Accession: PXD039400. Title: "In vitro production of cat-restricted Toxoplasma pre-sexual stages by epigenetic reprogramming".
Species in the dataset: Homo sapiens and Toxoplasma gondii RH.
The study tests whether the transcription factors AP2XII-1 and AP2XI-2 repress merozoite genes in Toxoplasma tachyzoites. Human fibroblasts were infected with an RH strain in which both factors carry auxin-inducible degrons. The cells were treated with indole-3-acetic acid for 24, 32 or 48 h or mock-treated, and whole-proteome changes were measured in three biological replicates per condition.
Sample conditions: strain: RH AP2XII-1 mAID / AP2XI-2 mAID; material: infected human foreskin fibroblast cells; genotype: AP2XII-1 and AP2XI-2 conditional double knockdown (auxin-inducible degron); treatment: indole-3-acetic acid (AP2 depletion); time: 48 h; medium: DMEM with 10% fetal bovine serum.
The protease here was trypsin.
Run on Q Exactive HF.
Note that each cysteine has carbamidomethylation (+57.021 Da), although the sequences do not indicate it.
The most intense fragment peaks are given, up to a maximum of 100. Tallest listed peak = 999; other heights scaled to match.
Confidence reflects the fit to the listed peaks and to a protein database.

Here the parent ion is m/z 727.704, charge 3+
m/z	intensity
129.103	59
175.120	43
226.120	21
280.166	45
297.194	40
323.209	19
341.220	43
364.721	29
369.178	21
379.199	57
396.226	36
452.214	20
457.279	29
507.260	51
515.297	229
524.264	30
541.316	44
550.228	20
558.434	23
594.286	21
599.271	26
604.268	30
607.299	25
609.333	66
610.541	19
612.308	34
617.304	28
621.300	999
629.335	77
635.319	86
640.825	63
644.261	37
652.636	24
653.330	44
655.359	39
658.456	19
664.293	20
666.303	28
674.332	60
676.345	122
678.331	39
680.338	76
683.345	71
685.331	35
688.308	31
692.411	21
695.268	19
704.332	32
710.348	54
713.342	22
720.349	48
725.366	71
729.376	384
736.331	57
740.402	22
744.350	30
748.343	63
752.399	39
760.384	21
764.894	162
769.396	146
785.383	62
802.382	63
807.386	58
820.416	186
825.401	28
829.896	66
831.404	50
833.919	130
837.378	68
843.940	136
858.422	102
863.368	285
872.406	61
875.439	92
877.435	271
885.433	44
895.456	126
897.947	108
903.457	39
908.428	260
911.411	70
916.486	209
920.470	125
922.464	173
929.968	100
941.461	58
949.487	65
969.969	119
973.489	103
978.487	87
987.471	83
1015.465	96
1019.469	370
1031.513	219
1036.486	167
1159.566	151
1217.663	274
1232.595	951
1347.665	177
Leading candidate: EPVAQQPAKPVQATDPGYER (90%)
Formula: C95H149N27O32; Calculated monoisotopic mass: 2180.0862 Da; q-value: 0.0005; Species: Toxoplasma gondii
Ions assigned: 175.120 -> y1 +R, 621.300 -> y5, 736.331 -> y6 +D, 837.378 -> y7 +T, 1036.486 -> y9 +QA, 1232.595 -> y11 +PV, 764.894 -> y14²⁺ +PAK, 653.330 -> b6, 604.268 -> y5-NH3, 379.199 -> b4-H2O, 507.260 -> b5-H2O, 635.319 -> b6-H2O, 297.194 -> int(PAK), 396.226 -> int(PVAQ)